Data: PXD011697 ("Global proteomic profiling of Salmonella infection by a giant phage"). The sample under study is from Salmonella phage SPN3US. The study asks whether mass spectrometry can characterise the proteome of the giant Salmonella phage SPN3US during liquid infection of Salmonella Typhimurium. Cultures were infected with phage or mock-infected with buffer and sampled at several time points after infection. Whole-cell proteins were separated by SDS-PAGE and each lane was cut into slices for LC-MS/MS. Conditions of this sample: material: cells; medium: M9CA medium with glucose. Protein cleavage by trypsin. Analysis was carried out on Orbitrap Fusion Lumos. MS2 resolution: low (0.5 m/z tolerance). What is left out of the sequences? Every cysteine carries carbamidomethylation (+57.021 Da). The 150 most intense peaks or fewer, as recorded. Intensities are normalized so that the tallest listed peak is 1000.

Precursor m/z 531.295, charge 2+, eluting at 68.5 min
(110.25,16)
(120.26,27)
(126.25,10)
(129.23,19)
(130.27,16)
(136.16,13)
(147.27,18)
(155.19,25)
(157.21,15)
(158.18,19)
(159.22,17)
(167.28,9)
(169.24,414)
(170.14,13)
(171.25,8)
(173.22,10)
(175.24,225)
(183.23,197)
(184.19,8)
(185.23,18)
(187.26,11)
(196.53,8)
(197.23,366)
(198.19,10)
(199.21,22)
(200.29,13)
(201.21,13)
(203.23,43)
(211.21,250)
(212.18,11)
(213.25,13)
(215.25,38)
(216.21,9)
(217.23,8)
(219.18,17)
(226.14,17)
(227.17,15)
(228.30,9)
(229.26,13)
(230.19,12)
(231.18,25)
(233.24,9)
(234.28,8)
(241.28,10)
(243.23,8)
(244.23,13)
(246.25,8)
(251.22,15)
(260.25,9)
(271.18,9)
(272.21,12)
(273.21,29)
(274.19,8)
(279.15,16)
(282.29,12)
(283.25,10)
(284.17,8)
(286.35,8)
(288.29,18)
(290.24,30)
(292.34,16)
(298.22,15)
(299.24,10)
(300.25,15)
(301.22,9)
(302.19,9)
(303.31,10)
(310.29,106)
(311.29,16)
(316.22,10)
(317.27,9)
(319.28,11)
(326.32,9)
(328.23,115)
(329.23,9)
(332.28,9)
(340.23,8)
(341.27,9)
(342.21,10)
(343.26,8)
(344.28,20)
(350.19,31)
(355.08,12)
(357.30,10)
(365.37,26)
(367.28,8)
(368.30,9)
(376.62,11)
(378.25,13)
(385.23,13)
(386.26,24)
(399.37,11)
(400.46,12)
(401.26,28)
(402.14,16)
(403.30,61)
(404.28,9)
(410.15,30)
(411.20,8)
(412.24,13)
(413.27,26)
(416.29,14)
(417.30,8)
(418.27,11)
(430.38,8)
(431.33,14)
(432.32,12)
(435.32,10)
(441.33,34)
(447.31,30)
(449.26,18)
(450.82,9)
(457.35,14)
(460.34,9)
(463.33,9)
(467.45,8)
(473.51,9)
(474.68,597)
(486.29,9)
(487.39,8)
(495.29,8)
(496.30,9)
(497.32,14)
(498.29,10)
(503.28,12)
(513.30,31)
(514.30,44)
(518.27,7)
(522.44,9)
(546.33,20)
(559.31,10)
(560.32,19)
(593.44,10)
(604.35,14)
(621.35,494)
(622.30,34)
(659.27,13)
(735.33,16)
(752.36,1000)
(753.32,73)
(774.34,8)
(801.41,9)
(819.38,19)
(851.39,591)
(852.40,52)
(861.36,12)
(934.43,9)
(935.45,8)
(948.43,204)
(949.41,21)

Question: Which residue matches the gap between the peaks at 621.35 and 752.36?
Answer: The two peaks differ by 131.01; this matches methionine (M), residue mass 131.04.

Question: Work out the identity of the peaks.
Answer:
175.24 y_1
290.24 y_2
403.30 y_3
621.35 y_5
752.36 y_6
851.39 y_7
948.43 y_8
211.21 b_2
310.29 b_3
441.33 b_4
273.21 y_2-NH3
386.26 y_3-NH3
183.23 a_2
413.27 a_4
474.68 y_8^2 or y_4
120.26 F immonium
404.28 y_3 iso1
622.30 y_5 iso1
753.32 y_6 iso1
852.40 y_7 iso1
949.41 y_8 iso1

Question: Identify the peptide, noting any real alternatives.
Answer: {"LPVMFAIDR": "confident, 99%"}

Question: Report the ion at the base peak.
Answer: The annotation at m/z 752.36 is y_6, which stands for the last 6 residues (MFAIDR), charge 1+.

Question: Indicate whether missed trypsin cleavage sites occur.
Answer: None were missed.

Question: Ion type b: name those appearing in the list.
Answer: b2, b3 and b4.